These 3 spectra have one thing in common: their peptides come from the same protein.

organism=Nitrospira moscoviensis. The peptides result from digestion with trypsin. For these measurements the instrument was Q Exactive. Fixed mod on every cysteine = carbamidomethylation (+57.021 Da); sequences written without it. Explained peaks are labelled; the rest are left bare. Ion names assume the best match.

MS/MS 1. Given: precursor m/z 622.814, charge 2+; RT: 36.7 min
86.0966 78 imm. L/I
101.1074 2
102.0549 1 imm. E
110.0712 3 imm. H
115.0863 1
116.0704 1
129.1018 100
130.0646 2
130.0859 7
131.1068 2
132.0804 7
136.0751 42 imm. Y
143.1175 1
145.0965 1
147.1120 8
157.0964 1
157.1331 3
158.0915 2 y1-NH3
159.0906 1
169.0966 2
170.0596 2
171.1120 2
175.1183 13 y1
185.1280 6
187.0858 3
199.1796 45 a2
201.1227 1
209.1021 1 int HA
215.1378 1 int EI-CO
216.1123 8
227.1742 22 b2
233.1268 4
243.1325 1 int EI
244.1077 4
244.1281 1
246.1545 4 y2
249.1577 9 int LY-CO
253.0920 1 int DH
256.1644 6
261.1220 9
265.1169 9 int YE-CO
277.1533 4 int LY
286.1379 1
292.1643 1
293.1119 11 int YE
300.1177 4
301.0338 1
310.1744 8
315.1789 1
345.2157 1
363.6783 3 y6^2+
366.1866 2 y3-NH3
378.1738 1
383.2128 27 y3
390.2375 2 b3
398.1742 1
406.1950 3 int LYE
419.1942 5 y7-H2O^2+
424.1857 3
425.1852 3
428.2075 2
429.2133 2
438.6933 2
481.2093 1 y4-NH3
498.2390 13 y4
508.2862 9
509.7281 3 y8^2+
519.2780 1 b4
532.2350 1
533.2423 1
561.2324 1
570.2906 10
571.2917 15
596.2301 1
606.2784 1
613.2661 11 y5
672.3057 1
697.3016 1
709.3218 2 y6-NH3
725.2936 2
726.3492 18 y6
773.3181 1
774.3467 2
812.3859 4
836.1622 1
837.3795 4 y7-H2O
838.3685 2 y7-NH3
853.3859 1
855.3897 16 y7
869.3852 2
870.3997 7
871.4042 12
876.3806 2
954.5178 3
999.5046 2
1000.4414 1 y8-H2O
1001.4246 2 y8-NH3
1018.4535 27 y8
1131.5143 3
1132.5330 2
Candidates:
1) ILYEIDDHAR: confident, 99%

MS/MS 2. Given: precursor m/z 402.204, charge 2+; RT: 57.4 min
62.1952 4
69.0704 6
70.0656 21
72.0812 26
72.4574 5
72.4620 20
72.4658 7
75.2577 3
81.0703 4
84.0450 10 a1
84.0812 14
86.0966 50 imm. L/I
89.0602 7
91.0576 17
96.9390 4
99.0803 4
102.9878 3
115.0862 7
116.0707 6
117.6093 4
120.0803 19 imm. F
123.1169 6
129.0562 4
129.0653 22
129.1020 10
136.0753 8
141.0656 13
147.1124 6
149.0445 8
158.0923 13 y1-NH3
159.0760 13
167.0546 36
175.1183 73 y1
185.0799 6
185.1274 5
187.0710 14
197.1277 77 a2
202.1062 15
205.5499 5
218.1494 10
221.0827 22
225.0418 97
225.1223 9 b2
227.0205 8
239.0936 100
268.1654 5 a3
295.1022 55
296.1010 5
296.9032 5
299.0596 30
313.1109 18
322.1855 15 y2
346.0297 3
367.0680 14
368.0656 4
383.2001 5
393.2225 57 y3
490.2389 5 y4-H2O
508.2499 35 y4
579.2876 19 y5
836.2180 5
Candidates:
1) [Gln->pyro-Glu]-QIADAFR: confident, 99%

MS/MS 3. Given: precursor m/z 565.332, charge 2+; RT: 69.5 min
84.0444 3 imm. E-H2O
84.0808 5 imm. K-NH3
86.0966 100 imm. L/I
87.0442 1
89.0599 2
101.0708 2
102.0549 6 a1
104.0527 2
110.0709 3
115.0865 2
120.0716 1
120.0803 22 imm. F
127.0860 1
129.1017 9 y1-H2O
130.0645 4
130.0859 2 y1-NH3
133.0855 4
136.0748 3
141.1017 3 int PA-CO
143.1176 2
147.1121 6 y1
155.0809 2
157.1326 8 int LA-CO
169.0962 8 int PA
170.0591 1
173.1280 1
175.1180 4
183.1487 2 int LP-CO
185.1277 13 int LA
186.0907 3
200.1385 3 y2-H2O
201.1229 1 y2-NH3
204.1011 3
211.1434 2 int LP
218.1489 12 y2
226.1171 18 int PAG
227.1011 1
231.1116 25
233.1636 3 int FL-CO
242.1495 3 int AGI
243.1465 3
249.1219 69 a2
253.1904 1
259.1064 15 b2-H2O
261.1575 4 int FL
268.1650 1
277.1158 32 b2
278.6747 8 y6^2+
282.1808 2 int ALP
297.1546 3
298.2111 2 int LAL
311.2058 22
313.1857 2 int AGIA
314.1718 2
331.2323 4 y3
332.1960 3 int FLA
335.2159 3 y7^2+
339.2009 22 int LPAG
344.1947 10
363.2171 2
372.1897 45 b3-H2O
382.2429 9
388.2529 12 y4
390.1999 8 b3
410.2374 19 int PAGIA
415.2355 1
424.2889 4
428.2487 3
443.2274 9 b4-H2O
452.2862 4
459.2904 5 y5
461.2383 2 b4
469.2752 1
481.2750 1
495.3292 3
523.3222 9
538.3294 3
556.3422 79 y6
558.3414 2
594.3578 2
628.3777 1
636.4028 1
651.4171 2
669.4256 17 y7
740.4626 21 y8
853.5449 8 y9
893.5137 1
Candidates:
1) EFLALPAGIAK: confident, 99%

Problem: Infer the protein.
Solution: Plasmid stabilization system protein (NITMOv2_1736, A0A0K2GB09).

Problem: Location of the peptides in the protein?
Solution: EFLALPAGIAK (14-24), QIADAFR (25-31), ILYEIDDHAR (60-69).

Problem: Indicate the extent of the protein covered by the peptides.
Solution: covered=28; length=84 residues; coverage=33%